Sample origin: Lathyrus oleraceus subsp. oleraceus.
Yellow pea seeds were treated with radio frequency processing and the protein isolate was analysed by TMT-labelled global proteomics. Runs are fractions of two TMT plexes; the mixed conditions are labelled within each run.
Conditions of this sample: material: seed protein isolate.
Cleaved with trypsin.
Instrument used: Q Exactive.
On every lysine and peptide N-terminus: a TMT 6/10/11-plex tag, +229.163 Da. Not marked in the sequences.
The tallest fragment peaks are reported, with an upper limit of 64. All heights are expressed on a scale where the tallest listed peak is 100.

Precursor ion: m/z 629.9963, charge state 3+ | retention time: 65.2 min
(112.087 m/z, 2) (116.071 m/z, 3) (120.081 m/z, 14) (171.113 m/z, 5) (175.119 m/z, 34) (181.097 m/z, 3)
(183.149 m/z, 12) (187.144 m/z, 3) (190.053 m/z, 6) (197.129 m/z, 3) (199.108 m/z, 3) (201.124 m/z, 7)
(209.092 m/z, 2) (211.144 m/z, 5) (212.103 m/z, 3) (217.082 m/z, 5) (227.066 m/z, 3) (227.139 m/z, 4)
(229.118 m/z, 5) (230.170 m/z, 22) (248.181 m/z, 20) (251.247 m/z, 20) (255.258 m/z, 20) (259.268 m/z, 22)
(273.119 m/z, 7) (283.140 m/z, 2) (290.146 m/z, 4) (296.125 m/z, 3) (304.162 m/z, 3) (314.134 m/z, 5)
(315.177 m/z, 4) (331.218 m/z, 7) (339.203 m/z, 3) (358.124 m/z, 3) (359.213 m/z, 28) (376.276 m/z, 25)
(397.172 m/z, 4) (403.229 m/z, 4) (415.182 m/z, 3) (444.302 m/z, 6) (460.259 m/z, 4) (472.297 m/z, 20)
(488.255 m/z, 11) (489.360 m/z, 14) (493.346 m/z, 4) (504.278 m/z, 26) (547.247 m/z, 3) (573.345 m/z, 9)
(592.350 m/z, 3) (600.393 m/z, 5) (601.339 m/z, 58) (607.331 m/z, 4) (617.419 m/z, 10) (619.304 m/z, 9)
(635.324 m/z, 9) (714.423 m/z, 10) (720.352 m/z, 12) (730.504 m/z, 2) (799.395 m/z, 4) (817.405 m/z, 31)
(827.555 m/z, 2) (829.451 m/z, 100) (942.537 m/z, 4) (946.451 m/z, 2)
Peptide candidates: {"EIEIDIEPTDTIDR": "99%"}
Modified residues: only the fixed ones | Molecular formula: C78[13C]4H135N18[15N]O31 | Mass error: -0.3 ppm | Bonds covered: 13 of 13 | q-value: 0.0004 | Taxon: Pisum sativum | Neutral mass: 1886.967 Da
Explained peaks:
ion	m/z
imm R-NH3	112.087
internal-PT-CO	171.113
y1	175.119
internal-PT-H2O	181.097
internal-PT	199.108
internal-ID-CO	201.124
internal-TD	217.082
internal-ID	229.118
whole tag	230.170
y2-NH3	273.119
y2	290.146
internal-PTD-H2O	296.125
internal-PTD	314.134
a1	331.218
b1	359.213
y3	403.229
internal-PTDT	415.182
a2	444.302
b2	472.297
y4	504.278
a3	573.345
b3	601.339
y5	619.304
y11-H2O++	635.324
b4	714.423
y6	720.352
y7-H2O	799.395
y7	817.405
b5	829.451
b6	942.537
y8	946.451